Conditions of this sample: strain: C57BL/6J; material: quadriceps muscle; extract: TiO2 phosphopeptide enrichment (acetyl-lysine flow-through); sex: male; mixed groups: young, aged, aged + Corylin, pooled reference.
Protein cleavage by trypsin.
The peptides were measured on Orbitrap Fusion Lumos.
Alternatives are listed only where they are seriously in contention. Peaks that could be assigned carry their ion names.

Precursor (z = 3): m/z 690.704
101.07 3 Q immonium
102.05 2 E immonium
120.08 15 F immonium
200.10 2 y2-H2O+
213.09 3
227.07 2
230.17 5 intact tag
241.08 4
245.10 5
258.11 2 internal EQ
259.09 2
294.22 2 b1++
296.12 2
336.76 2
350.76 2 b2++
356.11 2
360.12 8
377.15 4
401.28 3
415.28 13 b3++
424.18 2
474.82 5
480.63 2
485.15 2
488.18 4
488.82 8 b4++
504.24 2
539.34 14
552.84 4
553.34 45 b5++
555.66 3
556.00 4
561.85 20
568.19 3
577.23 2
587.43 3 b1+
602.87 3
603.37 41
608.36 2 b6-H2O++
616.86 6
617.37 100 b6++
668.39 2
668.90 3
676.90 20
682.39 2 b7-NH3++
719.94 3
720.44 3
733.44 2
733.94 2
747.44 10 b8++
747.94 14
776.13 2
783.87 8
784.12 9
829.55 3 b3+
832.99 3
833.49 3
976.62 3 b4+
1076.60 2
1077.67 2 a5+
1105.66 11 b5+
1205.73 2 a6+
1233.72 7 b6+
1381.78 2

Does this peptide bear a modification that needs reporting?
Yes. Modification list: a TMT 6/10/11-plex tag on the N-terminus and a TMT 6/10/11-plex tag on K1.

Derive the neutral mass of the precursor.
2069.090 Da, the result of (m/z minus 1.00728) times 3.

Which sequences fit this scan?
[+229.1629]-K[+229.1629]IEFEQFLPMMQA (confidence 95%)

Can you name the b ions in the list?
b1, b2, b3, b4, b5, b6 and b8.

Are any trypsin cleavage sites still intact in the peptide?
Number missed: 1, directly after K1.